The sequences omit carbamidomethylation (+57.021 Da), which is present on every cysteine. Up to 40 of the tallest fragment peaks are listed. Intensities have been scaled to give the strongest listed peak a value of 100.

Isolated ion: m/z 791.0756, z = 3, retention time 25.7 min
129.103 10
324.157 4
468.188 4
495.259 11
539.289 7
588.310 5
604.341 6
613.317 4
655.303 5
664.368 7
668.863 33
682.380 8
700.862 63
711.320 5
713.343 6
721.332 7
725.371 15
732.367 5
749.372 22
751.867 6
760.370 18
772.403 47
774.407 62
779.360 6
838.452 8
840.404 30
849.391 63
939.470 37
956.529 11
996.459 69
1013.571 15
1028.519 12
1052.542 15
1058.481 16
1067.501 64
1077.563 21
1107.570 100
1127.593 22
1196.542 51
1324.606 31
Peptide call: KCQELLAQGVHPTVISDSFNK [fairly confident]
PTMs: only the fixed ones | Chemical formula: C103H167N29O33S | Precursor mass error: +2.0 ppm | Bond coverage: 6 of 20 | Protein match: T-complex protein 1 subunit delta (PPAR00522_LOCUS16894, A0A7S0VJK2) | Measured neutral mass: 2370.205 Da
Fragment annotation:
  495.259 y4
  1107.570 y10
  700.862 y13^2+
  772.403 b6
  1028.519 b9
  1127.593 b10
  129.103 y1-H2O
  613.317 int. PTVISD

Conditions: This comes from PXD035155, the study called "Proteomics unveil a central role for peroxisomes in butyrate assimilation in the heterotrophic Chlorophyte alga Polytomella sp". Species sampled: Polytomella sp. SAG 198.80. The study asks which metabolic pathways let the non-photosynthetic green alga Polytomella sp. assimilate butyrate, a volatile fatty acid found in dark fermentation effluents. Cells were grown on acetate or butyrate at 1 gC/L, sampled in exponential phase and compared by label-free quantitative proteomics, with three biological replicates per carbon source. Sample details: strain: SAG 198.80; material: cells; medium: HAP medium with acetate (1 gC/L); time: exponential growth phase. Protease: trypsin. The peptides were measured on Q Exactive HF.